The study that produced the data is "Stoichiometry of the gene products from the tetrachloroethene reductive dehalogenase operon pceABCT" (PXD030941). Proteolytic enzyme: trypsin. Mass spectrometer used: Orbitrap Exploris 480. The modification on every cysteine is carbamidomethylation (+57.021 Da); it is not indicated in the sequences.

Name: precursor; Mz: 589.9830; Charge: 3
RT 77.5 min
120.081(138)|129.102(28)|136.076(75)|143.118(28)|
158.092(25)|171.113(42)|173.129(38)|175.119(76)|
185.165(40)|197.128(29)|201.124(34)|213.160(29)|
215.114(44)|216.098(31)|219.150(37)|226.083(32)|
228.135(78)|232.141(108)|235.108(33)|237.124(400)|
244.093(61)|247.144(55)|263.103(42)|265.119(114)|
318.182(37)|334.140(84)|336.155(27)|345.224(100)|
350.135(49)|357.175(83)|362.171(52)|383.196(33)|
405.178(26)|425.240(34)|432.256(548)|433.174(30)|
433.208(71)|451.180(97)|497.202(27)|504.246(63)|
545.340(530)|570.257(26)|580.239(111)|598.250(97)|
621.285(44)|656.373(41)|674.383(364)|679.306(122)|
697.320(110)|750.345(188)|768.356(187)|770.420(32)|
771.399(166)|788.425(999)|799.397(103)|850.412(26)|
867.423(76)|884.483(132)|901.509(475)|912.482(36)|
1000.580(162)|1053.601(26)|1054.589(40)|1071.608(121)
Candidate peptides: {"TYADFVAVLNELSIGR": "secure, 99%"}
Modified residues: none
Formula: C80H126N20O25
Theoretical neutral mass: 1766.9203 Da
Share of listed intensity explained: 94%
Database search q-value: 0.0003
Residues whose order the peaks leave open: T1-Y2
Peak assignments: y1 = 175.119 | y2 = 232.141 | y3 = 345.224 | y4 = 432.256 | y5 = 545.340 | y6 = 674.383 | y7 = 788.425 | y8 = 901.509 | y9 = 1000.580 | y10 = 1071.608 | b2 = 265.119 | b3 = 336.155 | b4 = 451.180 | b5 = 598.250 | b6 = 697.320 | b7 = 768.356 | b8 = 867.423 | y1-17 = 158.092 | y2-17 = 215.114 | y6-18 = 656.373 | y7-18 = 770.420 | y7-17 = 771.399 | y8-17 = 884.483 | y10-18 = 1053.601 | y10-17 = 1054.589 | b4-18 = 433.174 | b5-18 = 580.239 | b6-18 = 679.306 | b7-18 = 750.345 | a2 = 237.124 | a5 = 570.257 | internal-VA-28 = 143.118 | internal-VA = 171.113 | internal-LS-28 = 173.129 | internal-VL-28 = 185.165 | internal-LS = 201.124 | internal-VL = 213.160 | internal-NE-28 = 216.098 | internal-FV-28 = 219.150 | internal-NE-18 = 226.083 | internal-LN = 228.135 | internal-YA = 235.108 | internal-NE = 244.093 | internal-FV = 247.144 | internal-DF = 263.103 | internal-FVA = 318.182 | internal-ADF = 334.140 | internal-YAD = 350.135 | internal-LNE = 357.175 | internal-DFV = 362.171 | internal-ADFV = 433.208 | internal-YADF = 497.202 | F immonium = 120.081 | Y immonium = 136.076